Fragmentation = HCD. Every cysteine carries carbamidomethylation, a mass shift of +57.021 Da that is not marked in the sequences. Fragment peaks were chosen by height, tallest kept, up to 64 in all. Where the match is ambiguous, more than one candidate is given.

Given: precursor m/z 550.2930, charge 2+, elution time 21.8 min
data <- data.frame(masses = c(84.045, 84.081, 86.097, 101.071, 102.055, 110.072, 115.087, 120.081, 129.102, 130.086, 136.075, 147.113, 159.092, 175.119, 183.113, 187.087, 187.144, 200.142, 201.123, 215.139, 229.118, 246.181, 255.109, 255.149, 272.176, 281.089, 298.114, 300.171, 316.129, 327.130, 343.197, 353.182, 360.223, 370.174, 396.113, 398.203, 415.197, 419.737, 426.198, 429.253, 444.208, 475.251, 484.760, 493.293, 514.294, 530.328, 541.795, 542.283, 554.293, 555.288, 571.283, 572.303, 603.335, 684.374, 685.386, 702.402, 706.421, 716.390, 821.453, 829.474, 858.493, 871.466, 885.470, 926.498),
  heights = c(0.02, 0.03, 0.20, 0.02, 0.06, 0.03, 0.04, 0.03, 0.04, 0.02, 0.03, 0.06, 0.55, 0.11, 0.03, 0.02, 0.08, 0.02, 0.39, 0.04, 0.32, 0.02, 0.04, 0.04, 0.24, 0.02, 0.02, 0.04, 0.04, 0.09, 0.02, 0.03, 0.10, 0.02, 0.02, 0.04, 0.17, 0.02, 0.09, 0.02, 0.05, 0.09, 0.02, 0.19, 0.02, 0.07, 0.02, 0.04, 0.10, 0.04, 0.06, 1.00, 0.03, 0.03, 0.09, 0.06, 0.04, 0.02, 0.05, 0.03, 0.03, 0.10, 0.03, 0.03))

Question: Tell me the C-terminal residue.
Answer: Lysine, i.e. K.

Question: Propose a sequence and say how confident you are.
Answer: VEWIPN[+0.9840]NVK
Est. probability: 98%
Not ruled out: none

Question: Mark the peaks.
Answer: 147.11 (y1) | 246.18 (y2) | 360.22 (y3) | 475.25 (y4) | 572.30 (y5) | 685.39 (y6) | 343.20 (y6^2) | 871.47 (y7) | 229.12 (b2) | 415.20 (b3) | 129.10 (y1-H2O) | 130.09 (y1-NH3) | 201.12 (a2) | 272.18 (internal WI-CO) | 300.17 (internal WI) | 316.13 (internal EW) | 327.13 (internal PN[+0.9840]N) | 426.20 (internal PN[+0.9840]NV) | 84.05 (immonium E-H2O) | 84.08 (immonium K-NH3) | 86.10 (immonium L/I) | 102.06 (immonium E) | 159.09 (immonium W)

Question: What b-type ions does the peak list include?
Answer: b2 and b3.

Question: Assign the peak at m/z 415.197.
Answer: The annotation at m/z 415.197 is b3, which stands for the first 3 residues (VEW), charge 1+.